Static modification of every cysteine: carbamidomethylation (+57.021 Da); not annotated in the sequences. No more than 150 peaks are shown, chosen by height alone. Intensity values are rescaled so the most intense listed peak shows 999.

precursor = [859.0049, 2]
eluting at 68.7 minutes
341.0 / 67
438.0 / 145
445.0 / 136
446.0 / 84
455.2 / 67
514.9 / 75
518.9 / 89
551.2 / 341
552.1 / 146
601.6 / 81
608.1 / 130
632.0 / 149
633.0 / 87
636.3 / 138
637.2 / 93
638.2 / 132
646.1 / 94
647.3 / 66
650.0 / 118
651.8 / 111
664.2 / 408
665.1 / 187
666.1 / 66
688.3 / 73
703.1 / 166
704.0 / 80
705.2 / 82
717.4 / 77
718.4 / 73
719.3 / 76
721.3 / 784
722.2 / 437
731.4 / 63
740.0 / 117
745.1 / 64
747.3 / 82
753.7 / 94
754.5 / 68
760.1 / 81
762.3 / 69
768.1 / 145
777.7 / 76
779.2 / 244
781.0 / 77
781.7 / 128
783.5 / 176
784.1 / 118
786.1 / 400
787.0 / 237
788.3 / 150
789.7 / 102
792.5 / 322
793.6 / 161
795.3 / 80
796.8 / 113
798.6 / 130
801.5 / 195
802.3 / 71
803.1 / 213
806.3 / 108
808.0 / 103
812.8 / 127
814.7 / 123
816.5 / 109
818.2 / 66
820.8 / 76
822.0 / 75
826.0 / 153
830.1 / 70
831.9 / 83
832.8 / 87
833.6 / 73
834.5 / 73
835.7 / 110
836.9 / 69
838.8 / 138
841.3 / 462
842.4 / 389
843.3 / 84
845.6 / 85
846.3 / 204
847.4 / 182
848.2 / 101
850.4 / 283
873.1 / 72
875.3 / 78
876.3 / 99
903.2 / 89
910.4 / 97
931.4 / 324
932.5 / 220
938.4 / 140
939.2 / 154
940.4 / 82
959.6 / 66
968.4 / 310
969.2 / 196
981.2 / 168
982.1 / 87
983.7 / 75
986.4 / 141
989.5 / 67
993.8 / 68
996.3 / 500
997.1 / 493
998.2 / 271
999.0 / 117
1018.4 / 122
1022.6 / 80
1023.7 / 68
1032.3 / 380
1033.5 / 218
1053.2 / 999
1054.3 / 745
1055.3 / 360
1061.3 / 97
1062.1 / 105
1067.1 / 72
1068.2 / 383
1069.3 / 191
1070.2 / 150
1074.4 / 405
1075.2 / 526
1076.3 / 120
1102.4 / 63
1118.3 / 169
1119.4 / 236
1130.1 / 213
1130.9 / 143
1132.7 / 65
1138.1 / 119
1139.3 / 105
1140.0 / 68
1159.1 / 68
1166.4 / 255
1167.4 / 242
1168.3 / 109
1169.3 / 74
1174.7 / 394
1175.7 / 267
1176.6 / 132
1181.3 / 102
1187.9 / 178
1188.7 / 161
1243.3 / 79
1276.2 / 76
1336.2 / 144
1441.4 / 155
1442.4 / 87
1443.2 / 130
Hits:
- LPAVGLIGPIPENTIGR - very likely
Chemical formula: C78H133N21O22
Calculated mass: 1715.9934 Da
Cleavages seen: 7 of 16
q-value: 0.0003
Neutral mass: 1715.995 Da
Assigned peaks: 1053.2 y10, 721.3 b8, 1054.3 y10 13C, 996.3 y9, 722.2 b8 13C, 664.2 b7, 786.1 y7, 551.2 b6, 931.4 b10, 1166.4 y11, 787.0 y7 13C, 932.5 b10 13C, 665.1 b7 13C, 552.1 b6 13C, 438.0 b5, 753.7 y15²⁺, 646.1 b7-H2O, 818.2 b9

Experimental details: Digestion protease: trypsin. The fragments were produced by CID. The fragment scans are low resolution (about ±0.5 m/z).